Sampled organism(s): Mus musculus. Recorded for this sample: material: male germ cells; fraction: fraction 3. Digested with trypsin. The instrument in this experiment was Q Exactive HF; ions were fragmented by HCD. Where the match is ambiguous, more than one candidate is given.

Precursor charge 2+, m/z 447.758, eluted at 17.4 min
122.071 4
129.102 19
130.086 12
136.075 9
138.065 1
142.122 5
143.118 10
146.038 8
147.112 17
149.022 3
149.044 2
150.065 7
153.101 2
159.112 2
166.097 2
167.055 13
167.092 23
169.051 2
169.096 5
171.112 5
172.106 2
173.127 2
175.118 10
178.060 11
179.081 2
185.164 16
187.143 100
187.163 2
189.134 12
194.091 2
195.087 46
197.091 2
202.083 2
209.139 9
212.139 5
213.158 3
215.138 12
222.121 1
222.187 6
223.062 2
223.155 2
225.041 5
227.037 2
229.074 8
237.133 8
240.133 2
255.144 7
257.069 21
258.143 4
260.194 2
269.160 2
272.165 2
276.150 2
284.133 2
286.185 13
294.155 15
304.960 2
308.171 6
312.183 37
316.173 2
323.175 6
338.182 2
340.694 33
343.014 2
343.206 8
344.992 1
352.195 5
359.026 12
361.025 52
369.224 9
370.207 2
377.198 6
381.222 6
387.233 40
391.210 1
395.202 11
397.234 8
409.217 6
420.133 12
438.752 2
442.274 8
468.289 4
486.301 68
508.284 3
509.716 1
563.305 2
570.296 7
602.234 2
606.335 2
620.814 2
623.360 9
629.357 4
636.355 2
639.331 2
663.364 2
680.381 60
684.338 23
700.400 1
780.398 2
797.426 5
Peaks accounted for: 189.134 = y1 +R(+14.02), 286.185 = y2 +P, 387.233 = y3 +T, 486.301 = y4 +V, 623.360 = y5 +H, 312.183 = y5^2, 680.381 = y6 +G, 340.694 = y6^2, 397.234 = y7^2 +L, 215.138 = b2 +TL, 409.217 = b4 +GH, 508.284 = b5 +V, 172.106 = y1-NH3, 269.160 = y2-NH3, 369.224 = y3-H2O, 370.207 = y3-NH3, 468.289 = y4-H2O, 606.335 = y5-NH3, 391.210 = b4-H2O, 187.143 = a2, 381.222 = a4, 438.752 = p-H2O^2, 143.118 = internal LG-CO, 167.092 = internal GH-CO, 171.112 = internal LG, 195.087 = internal GH, 209.139 = internal HV-CO, 237.133 = internal HV, 294.155 = internal GHV, 308.171 = internal LGH, 338.182 = internal HVT, 395.202 = internal GHVT
Candidates, best first:
* TLGHVTPR(+14.02) (0.90)
Mods: methylation on R8 | Formula: C39H67N13O11 | Matched intensity: 58% | Backbone bonds with an ion: 7 of 7 | Source protein: 5'-3' exoribonuclease 2 (Xrn2, Q9DBR1) | Location: 817-824 | Protein's organism: Mus musculus | Observed mass: 893.501 Da | Residues whose order the peaks leave open: none